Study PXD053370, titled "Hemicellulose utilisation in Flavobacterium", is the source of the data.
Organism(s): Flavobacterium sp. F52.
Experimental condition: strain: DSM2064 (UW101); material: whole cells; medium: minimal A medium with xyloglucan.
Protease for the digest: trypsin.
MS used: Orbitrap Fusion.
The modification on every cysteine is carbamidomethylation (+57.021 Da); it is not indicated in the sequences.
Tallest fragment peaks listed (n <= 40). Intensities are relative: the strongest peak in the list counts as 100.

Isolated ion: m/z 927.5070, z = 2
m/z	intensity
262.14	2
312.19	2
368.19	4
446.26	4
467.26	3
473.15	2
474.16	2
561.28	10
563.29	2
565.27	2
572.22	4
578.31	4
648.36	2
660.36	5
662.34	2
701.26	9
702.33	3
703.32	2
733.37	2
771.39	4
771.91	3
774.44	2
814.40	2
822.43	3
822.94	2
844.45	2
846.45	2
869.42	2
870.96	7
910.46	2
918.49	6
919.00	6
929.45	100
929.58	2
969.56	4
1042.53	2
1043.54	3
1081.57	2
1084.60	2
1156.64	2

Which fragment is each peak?
y2 +DK at 262.14, y4 +AL at 446.26, y5 +N(+0.98) at 561.28, y6 +V at 660.36, y9 +PVI at 969.56, y15^2+ at 771.91, y16^2+ +T at 822.43, y17^2+ +P at 870.96, b3 +LPT at 312.19, b8 at 771.39, b11 +NPV at 1081.57, p-18^2+ at 918.49, p-17^2+ at 919.00

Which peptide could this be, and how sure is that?
* LPTGPYAANPVIVN(+0.98)ALDK [95%]

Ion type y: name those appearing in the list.
y2, y4, y5, y6, y9, y15, y16 and y17.

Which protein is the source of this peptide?
Citrate synthase (NU08_3090, A0A444VWD6, Flavobacterium anhuiense), residues 204 to 221.

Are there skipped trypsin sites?
Count: 0.